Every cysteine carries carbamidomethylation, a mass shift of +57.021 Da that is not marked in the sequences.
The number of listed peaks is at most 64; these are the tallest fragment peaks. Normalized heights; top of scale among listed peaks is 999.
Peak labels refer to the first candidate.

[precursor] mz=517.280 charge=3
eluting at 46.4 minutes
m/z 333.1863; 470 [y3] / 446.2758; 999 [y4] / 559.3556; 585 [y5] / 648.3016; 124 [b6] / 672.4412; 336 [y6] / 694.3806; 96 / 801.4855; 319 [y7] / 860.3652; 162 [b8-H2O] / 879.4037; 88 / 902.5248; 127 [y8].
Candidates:
* SAFDNLTELLIASR | strong, 90%
Modified residues: none
Molecular formula: C68H112N18O23
Monoisotopic mass: 1548.8148 Da
Share of listed intensity explained: 94%
Cleavages seen: 6 of 13
Order taken from the database: S1-L6, A12-R14

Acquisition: Organism(s): Arabidopsis thaliana. Recorded for this sample: strain: Col-0; time: 2.5 weeks growth; medium: soil, 16 hour photoperiod. Peptides were generated by digestion with trypsin. The instrument was Q Exactive.